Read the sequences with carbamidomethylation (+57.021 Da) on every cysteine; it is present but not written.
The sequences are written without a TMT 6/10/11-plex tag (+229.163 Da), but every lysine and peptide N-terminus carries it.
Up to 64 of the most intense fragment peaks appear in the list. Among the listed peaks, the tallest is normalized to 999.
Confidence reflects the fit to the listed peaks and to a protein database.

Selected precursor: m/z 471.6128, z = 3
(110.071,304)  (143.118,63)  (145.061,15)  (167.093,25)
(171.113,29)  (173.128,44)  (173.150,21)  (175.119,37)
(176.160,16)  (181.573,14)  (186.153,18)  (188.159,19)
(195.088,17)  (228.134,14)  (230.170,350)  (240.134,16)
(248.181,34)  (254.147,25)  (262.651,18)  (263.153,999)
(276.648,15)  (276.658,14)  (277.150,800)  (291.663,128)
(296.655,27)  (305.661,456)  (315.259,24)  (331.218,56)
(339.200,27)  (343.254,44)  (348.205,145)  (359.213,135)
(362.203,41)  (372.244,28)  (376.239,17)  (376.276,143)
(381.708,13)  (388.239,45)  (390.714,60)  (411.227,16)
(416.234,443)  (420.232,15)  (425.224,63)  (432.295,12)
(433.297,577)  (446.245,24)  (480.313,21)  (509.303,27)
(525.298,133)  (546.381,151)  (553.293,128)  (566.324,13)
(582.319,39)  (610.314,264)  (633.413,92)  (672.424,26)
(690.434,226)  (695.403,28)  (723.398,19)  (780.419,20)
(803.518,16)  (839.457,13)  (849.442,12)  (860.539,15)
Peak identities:
m/z 376.276: y1+ +K
m/z 433.297: y2+ +G
m/z 546.381: y3+ +L
m/z 633.413: y4+ +S
m/z 690.434: y5+ +G
m/z 803.518: y6+ +L
m/z 860.539: y7+ +G
m/z 359.213: b1+ +E
m/z 416.234: b2+ +G
m/z 553.293: b3+ +H
m/z 277.150: b3++
m/z 610.314: b4+ +G
m/z 305.661: b4++
m/z 723.398: b5+ +L
m/z 362.203: b5++
m/z 780.419: b6+ +G
m/z 390.714: b6++
m/z 672.424: y5-H2O+
m/z 296.655: b4-H2O++
m/z 381.708: b6-H2O++
m/z 849.442: b7-H2O+
m/z 425.224: b7-H2O++
m/z 331.218: a1+
m/z 388.239: a2+
m/z 525.298: a3+
m/z 582.319: a4+
m/z 695.403: a5+
m/z 143.118: int. GL-CO
m/z 145.061: int. GS
m/z 167.093: int. GH-CO
m/z 171.113: int. GL
m/z 195.088: int. GH
m/z 228.134: int. GLG
m/z 110.071: imm. H
m/z 230.170: whole tag
Best candidate: EGHGLGSLGK
Reliability: 99%
Modified residues: only the fixed ones
Molecular formula: C56[13C]8H107N15[15N]2O18
Theoretical neutral mass: 1411.8189 Da
Precursor mass error: -1.7 ppm
Share of listed intensity explained: 72%
Cleavages seen: 9 of 9
From protein: SURP and G-patch domain-containing protein 2 (Sugp2, Q8CH09)
Position in protein: 1011-1020
Measured neutral mass: 1411.817 Da
Residues the ladder does not order: none

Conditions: Sample: Mus musculus. Recorded for this sample: strain: C57BL/6J background; material: hippocampus; time: postnatal day 20; extract: total proteome (phospho-enrichment flow-through), high-pH reversed-phase fraction; tmt mix: 5 control and 5 Ndr1/2 double knockout hippocampi; fraction: high-pH fraction 4. Protease used: trypsin. Mass spectrometer Orbitrap Eclipse, fragmentation HCD.